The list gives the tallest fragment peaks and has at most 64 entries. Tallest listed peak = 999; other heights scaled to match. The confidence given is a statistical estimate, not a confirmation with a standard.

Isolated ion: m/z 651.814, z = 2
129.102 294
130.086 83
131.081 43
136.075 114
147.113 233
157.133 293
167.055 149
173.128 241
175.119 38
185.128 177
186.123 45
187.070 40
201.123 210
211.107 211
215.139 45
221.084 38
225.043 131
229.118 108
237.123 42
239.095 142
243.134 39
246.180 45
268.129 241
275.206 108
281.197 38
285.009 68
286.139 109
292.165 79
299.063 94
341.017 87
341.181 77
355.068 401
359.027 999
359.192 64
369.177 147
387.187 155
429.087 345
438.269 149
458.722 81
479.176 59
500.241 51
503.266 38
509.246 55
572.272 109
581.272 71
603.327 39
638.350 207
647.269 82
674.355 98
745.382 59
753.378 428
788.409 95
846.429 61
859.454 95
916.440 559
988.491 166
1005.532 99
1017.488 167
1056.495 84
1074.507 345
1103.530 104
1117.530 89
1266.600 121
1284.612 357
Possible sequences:
1. (fo)-LSGTYDAEYKK (probable)
Formula: C58H87N13O21; Calculated mass: 1301.6139 Da; Share of listed intensity explained: 48%
Fragment matches: y1-H2O = 129.102, y1-NH3 = 130.086, imm(Y) = 136.075, y1 = 147.113, DA internal = 187.070, a2 = 201.123, b2-H2O = 211.107, b2 = 229.118, b3-H2O = 268.129, y2 = 275.206, b3 = 286.139, YK internal = 292.165, a4 = 359.192, b4-H2O = 369.177, b4 = 387.187, y3 = 438.269, y7++ = 458.722, YDAE internal = 479.176, y8-H2O++ = 500.241, y8++ = 509.246, y10-H2O++ = 572.272, y10++ = 581.272, y5 = 638.350, b6-H2O = 647.269, y6 = 753.378, y7 = 916.440, y8 = 1017.488, y9-H2O = 1056.495, y9 = 1074.507

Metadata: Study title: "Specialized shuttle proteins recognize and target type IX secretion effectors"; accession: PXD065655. Taxon: Flavobacterium johnsoniae. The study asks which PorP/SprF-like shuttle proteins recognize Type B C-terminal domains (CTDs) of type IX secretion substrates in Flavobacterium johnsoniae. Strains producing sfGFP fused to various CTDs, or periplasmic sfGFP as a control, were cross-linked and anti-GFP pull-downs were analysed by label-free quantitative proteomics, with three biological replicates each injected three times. Experimental condition: strain: CJ1827 (streptomycin-resistant derivative of ATCC 17061); material: cell lysate; medium: Casitone Yeast Extract (CYE); extract: anti-GFP co-immunoprecipitation after DSSO cross-linking. The protein sample was treated with trypsin for digestion. Spectra from Q Exactive Plus. Fragment m/z values are singly charged equivalents where a charge could be assigned, and as recorded otherwise.